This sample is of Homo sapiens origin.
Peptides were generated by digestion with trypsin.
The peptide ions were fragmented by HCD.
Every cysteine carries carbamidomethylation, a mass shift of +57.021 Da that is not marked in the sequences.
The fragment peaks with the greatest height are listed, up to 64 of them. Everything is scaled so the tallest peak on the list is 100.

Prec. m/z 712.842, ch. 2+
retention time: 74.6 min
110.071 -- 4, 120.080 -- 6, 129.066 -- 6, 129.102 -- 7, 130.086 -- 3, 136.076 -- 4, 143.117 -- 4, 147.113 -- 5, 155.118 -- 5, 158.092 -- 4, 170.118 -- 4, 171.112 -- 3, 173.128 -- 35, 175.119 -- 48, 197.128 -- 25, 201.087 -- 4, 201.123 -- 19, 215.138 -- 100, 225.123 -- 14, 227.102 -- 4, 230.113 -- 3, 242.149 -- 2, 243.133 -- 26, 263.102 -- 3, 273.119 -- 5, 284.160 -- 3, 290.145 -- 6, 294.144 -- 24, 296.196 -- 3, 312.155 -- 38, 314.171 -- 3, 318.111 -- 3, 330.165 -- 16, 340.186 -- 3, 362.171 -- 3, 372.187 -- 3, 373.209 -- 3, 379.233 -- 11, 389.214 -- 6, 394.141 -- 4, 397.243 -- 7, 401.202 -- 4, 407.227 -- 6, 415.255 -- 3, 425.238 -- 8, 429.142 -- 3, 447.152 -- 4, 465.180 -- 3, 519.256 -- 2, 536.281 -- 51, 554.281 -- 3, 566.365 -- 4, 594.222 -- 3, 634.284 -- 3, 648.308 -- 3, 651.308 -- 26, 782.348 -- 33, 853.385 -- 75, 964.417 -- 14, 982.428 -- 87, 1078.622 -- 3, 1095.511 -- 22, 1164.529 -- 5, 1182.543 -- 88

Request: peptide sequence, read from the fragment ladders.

The precursor, m/z 712.842 with charge state 2+, has neutral mass 1423.669 Da.

y-ion series, C-terminus onward, starting at 19.018 (water plus a proton):
y1 175.119: +156.101 = R
y2 290.145: +115.026 = D
y3 389.214: +99.069 = V
y4 536.281: +147.067 = F
y5 651.308: +115.027 = D
y6 782.348: +131.040 = M
y7 853.385: +71.037 = A
y8 982.428: +129.043 = E
y9 1095.511: +113.083 = L/I
y10 1182.543: +87.032 = S
What remains between the final y ion and the whole peptide (MH+)? 242.13 = a gap that could be E + L/I, or K + N

The b series goes from the N-terminus, and its starting value is a proton (1.007):
b2 243.133: +242.126 = a gap that could be E + L/I, or K + N
b3 330.165: +87.032 = S

Combined: [242.126 Da]SLEAMDFVDR. These steps give only the mass of each gap. Read L as L or I.

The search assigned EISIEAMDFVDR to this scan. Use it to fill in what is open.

The gap of 242.126 is EI, calculated 242.127.
Calculated mass 1423.665 Da; observed 1423.669 Da.

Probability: 0.99
Marked peaks: y1+ at 175.119 | y2+ at 290.145 | y3+ at 389.214 | y4+ at 536.281 | y5+ at 651.308 | y6+ at 782.348 | y7+ at 853.385 | y8+ at 982.428 | y9+ at 1095.511 | y10+ at 1182.543 | b2+ at 243.133 | b3+ at 330.165 | y1-NH3+ at 158.092 | y2-NH3+ at 273.119 | y3-NH3+ at 372.187 | y4-NH3+ at 519.256 | y5-NH3+ at 634.284 | y8-H2O+ at 964.417 | y10-H2O+ at 1164.529 | b2-H2O+ at 225.123 | b3-H2O+ at 312.155 | b4-H2O+ at 425.238 | b5-H2O+ at 554.281 | a2+ at 215.138 | internal-IS-CO at 173.128 | internal-EA at 201.087 | internal-IS at 201.123 | internal-DF at 263.102 | internal-IEA at 314.171 | internal-AMD at 318.111 | internal-DFV at 362.171 | internal-MDF at 394.141 | internal-SIEA at 401.202 | internal-EAMD at 447.152 | internal-AMDF at 465.180 | imm F at 120.080